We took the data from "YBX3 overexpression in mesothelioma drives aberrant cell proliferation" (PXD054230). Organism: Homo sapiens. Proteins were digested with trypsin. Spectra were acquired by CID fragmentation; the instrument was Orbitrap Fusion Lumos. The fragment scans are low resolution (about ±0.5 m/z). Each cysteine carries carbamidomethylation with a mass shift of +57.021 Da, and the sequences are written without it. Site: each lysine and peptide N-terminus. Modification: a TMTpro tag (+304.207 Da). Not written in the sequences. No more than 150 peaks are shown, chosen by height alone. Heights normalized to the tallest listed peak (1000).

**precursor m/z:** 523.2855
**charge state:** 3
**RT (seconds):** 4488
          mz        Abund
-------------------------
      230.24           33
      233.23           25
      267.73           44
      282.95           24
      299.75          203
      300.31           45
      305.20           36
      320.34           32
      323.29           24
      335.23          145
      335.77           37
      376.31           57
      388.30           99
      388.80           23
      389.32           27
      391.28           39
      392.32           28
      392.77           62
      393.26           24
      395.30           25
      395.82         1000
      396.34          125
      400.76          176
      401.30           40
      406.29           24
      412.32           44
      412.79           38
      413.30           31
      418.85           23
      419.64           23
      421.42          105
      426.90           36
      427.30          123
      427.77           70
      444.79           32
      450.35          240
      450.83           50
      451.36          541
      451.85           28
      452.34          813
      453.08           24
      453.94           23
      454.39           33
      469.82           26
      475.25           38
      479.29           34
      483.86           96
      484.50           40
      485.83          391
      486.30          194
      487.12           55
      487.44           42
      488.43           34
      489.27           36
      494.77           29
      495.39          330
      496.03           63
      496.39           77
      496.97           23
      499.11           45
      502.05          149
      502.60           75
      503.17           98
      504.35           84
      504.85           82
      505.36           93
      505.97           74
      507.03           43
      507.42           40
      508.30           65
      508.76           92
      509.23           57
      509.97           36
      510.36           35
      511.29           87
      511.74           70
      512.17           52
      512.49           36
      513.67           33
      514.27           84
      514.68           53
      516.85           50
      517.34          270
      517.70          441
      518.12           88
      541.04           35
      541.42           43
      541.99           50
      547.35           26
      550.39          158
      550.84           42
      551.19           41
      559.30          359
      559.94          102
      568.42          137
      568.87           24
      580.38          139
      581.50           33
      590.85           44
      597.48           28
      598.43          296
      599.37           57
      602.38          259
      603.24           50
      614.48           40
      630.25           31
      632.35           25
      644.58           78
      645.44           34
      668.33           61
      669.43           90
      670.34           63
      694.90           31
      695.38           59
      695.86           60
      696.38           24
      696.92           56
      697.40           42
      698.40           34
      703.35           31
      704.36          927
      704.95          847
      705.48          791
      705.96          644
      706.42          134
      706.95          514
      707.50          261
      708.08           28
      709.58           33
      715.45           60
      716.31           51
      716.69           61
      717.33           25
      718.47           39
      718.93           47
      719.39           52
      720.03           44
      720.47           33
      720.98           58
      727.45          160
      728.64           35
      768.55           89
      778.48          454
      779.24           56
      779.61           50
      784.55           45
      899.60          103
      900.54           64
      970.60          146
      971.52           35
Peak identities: 451.36 (y1), 517.70 (precursor-H2O³⁺), 485.83 (b7²⁺), 559.30 (b8²⁺), 598.43 (y2), 450.35 (b6²⁺), 299.75 (y2²⁺), 727.45 (b4), 550.39 (b8-H2O²⁺), 970.60 (b7), 335.23 (y3²⁺), 580.38 (b3), 568.42 (y7²⁺), 421.42 (y5²⁺), 899.60 (b6), 669.43 (y3), 900.54 (b6 13C), 376.31 (b1), 599.37 (y2 13C), 728.64 (b4 13C), 971.52 (b7 13C), 581.50 (b3 13C)
Suggested sequence: AGFFGDAM(+15.99)K
Confidence: 99%
Modifications: oxidation on M8 | Molecular formula: C59[13C]14H112N12[15N]4O19S | Calculated mass: 1566.8361 Da | Precursor error: -0.9 ppm | Explained intensity: 23% | Cleavages seen: 7 of 8 | Species: Homo sapiens | Precursor neutral mass: 1566.835 Da